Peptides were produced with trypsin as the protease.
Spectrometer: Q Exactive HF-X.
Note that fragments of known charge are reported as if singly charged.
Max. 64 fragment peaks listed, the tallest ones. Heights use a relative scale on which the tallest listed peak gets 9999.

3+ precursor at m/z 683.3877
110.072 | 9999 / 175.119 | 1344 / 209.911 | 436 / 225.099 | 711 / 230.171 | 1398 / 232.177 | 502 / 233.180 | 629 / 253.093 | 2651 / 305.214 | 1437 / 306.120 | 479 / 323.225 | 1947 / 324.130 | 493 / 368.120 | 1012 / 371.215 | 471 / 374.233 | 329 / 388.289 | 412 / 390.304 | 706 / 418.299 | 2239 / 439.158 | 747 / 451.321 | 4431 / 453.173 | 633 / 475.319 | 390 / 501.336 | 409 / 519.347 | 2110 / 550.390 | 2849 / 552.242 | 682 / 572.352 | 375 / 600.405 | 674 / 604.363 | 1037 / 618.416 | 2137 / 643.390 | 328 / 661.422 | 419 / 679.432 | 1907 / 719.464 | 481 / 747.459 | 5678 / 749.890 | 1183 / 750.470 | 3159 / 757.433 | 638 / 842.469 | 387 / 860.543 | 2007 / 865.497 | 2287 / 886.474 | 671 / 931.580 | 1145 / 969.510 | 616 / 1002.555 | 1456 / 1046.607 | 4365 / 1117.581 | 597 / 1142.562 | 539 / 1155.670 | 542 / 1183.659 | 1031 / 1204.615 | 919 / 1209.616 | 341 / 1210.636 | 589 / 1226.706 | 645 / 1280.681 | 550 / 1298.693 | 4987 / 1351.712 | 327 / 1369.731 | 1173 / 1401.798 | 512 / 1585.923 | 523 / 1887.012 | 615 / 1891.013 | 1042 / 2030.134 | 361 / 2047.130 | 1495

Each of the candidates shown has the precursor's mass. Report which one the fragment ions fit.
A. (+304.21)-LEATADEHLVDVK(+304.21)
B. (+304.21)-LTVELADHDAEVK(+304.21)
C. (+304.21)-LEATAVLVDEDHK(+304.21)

Pick B, (+304.21)-LTVELADHDAEVK(+304.21). Totals of matched b and y ions: 4 for A, 18 for B and 2 for C.

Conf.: 99%
Assigned peaks:
110.072	imm. H
747.459	b4
1298.693	b9
451.321	y1
1046.607	b7
750.470	y4
550.390	y2
253.093	int(DH)
865.497	y5
418.299	b1
618.416	b3
519.347	b2
860.543	b5
679.432	y3
1002.555	y6
305.214	cleaved tag
749.890	b11^2
1369.731	b10
931.580	b6
1183.659	b8
368.120	int(DHD)
439.158	int(ADHD)
225.099	int(DH-CO)
390.304	a1
600.405	b3-H2O
453.173	int(HDAE)
1117.581	y7
1280.681	b9-H2O
1155.670	a8
324.130	int(ADH)
719.464	a4
661.422	y3-H2O
501.336	b2-H2O
1351.712	b10-H2O